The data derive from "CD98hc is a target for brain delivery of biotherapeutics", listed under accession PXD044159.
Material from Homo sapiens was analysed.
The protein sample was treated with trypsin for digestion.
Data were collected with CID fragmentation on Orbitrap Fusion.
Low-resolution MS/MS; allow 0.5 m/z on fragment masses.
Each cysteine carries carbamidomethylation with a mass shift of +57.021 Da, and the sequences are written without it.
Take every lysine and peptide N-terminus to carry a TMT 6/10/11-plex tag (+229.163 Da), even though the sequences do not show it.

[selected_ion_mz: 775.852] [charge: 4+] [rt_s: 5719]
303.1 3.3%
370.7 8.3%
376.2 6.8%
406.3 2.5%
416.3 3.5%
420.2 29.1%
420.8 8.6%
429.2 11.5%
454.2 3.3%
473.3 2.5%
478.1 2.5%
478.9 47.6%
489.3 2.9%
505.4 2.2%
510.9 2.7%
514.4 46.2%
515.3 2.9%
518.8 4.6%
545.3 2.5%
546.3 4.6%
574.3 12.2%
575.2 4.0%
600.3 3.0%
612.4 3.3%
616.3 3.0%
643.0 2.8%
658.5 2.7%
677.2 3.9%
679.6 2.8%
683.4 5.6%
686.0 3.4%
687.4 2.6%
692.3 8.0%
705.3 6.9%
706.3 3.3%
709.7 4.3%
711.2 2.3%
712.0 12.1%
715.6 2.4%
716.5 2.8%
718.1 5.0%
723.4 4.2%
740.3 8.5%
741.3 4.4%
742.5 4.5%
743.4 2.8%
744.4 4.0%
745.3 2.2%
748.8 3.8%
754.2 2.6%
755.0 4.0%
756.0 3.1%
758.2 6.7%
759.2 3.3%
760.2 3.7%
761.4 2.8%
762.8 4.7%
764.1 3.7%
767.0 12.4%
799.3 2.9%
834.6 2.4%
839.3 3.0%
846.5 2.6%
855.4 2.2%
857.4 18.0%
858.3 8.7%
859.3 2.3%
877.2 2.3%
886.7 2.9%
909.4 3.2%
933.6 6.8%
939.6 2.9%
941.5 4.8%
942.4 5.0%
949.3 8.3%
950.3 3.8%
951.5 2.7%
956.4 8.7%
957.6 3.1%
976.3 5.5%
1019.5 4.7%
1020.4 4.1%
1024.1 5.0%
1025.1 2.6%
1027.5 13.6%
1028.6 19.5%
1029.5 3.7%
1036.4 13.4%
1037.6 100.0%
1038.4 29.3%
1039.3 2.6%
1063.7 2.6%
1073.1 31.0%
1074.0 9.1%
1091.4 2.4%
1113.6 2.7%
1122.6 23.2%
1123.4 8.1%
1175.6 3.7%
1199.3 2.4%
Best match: SPCPSVVAPVCGSDASTYSN(deam)ECELQR
Confidence: highly likely
Modified residues: deamidation on N20; Explained intensity: 56%; Taxon: Homo sapiens; Residues whose order the peaks leave open: S1-C3, P4-S5, P9-C11, G12-Y18, N20-E21, Q25-R26
Fragment assignments:
303.1  y2
416.3  y3
429.2  b6++
478.9  b7++
514.4  b8++
545.3  y4
574.3  b3
575.2  b3 iso1
692.3  b11++
705.3  y5
706.3  y5 iso1
740.3  b5-H2O
741.3  b5-H2O iso1
758.2  b5
759.2  b5 iso1
857.4  b6
858.3  b6 iso1
949.3  y7
950.3  y7 iso1
956.4  b7
957.6  b7 iso1
1027.5  b8
1028.6  y18-H2O++
1036.4  y8
1037.6  y18++
1073.1  y19++
1122.6  y20++